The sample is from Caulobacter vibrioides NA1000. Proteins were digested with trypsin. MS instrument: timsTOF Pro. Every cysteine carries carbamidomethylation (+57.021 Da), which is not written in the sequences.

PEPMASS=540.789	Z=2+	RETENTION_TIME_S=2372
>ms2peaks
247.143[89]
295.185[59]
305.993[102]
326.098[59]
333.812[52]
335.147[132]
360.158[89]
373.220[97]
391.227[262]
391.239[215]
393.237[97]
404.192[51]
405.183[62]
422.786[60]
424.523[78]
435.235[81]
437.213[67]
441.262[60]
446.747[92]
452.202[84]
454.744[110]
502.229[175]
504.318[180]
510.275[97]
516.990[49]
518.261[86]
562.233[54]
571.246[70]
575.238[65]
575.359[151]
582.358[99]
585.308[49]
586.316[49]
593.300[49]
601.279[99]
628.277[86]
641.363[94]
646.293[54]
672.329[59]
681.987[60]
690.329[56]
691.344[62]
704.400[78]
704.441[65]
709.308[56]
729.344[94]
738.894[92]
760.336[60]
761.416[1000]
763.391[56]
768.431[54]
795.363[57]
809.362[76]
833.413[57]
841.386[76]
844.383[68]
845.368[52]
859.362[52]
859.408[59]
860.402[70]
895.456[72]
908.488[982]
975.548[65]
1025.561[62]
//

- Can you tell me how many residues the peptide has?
  It has 10 residues.

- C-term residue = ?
  Residue: lysine (K).

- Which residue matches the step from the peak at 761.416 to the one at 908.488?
  The separation is 147.072, consistent with phenylalanine (F) at residue mass 147.068.

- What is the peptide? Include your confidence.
  TAFGEALPFK 99%

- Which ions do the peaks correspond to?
  373.220 y3-H2O+, 391.239 y3+, 454.744 y8++, 504.318 y4+, 575.359 y5+, 672.329 b7-H2O+, 704.400 y6+, 761.416 y7+, 908.488 y8+

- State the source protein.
  TVP38/TMEM64 family membrane protein (CCNA_00563, A0A0H3C414), residues 114 to 123.

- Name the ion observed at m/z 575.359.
  The peak at m/z 575.359 is assigned to y5+, which represents the last 5 residues (ALPFK), charge 1+.

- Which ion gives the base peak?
  That's y7+ at m/z 761.416, in other words the last 7 residues (GEALPFK), charge 1+.